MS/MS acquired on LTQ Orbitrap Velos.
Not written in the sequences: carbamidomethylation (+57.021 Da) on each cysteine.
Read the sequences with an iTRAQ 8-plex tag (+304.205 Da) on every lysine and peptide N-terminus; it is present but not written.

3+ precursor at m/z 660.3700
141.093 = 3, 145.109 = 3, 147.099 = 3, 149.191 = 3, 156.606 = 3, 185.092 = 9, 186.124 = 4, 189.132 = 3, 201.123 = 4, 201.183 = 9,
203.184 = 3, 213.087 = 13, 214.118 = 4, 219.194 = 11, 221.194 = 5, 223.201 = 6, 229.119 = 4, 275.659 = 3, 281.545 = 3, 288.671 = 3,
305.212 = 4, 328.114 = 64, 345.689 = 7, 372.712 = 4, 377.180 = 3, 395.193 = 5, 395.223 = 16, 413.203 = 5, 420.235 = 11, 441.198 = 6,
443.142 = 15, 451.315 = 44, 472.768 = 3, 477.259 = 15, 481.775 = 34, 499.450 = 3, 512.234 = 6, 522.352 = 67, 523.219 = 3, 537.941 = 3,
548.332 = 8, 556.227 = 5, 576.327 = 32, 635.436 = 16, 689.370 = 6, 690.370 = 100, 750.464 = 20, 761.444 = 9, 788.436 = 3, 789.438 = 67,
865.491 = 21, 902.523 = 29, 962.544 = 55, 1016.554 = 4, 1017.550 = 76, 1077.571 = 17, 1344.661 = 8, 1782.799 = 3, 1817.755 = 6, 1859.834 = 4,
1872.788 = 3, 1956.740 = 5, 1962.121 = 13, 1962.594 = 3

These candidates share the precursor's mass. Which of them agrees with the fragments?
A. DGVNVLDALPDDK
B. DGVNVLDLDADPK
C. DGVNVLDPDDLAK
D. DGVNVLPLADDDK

Final answer: C, DGVNVLDPDDLAK. Series b and y, matched ions: 11 for A, 11 for B, 16 for C and 8 for D.

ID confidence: very strong, 99%
Peak identities:
690.370: b4
1017.550: b7
522.352: y2
789.438: b5
328.114: int(DPD)
962.544: y6
451.315: y1
481.775: y6^2
576.327: b3
902.523: b6
865.491: y5
750.464: y4
1077.571: y7
635.436: y3
477.259: b2
443.142: int(DPDD)
213.087: int(DP)
420.235: b1
761.444: a5
185.092: int(DP-CO)
1344.661: b10
548.332: a3
441.198: int(LDPD)
512.234: int(PDDLA)
229.119: int(LD)
186.124: int(VN-CO)
305.212: whole tag
214.118: int(VN)
201.123: int(LD-CO)
472.768: y6-H2O^2